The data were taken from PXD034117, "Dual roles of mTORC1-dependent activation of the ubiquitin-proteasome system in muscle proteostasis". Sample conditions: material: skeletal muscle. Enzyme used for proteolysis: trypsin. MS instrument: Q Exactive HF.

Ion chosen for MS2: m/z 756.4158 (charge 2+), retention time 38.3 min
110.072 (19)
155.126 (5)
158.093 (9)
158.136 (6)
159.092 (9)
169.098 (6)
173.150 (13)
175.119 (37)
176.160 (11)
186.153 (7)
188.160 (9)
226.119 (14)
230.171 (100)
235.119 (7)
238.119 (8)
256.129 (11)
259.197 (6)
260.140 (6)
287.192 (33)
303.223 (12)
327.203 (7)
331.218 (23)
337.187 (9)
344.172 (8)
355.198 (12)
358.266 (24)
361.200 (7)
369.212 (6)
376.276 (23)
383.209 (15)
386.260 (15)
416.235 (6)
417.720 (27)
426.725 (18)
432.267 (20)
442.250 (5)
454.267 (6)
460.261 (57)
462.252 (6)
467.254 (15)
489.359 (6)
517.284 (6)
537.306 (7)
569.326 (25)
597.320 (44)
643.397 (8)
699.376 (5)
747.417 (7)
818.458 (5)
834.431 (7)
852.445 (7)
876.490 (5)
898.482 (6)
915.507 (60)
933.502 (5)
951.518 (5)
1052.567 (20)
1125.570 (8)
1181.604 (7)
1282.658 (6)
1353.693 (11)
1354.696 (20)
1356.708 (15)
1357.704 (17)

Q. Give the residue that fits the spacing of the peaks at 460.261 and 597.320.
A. The residue mass of histidine (H) is 137.059, which matches the gap of 137.059.

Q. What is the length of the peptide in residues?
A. 11 residues in total.

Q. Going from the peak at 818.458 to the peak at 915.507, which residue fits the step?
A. The gap equals 97.049 and corresponds to proline (P), which has a residue mass of 97.053.

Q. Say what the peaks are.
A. y1 +R (175.119) | y2 +W (361.200) | y3 +T (462.252) | y6 +SVV (747.417) | y7 +A (818.458) | y8 +P (915.507) | y9 +H (1052.567) | y10 +E (1181.604) | b1 +(tmt)-T (331.218) | b2 +E (460.261) | b3 +H (597.320) | b5²⁺ +PA (383.209) | b6 +S (852.445) | b6²⁺ (426.725) | b7 +V (951.518) | y1-NH3 (158.093) | y2-NH3 (344.172) | y8-NH3 (898.482) | b2-H2O (442.250) | b6-H2O (834.431) | b6-H2O²⁺ (417.720) | b7-H2O (933.502) | b7-H2O²⁺ (467.254) | a1 (303.223) | a2 (432.267) | a3 (569.326) | int. PA (169.098) | int. HP (235.119) | int. PAS-H2O (238.119) | int. PAS (256.129) | int. PASV (355.198) | int. PASVV (454.267) | imm. H (110.072) | imm. W (159.092) | cleaved tag (230.171)

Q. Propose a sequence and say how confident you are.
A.
1. (tmt)-TEHPASVVTWR [99%]

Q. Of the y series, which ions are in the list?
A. y1, y2, y3, y6, y7, y8, y9 and y10.

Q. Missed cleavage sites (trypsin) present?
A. There are none.

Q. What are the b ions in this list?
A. b1, b2, b3, b5, b6 and b7.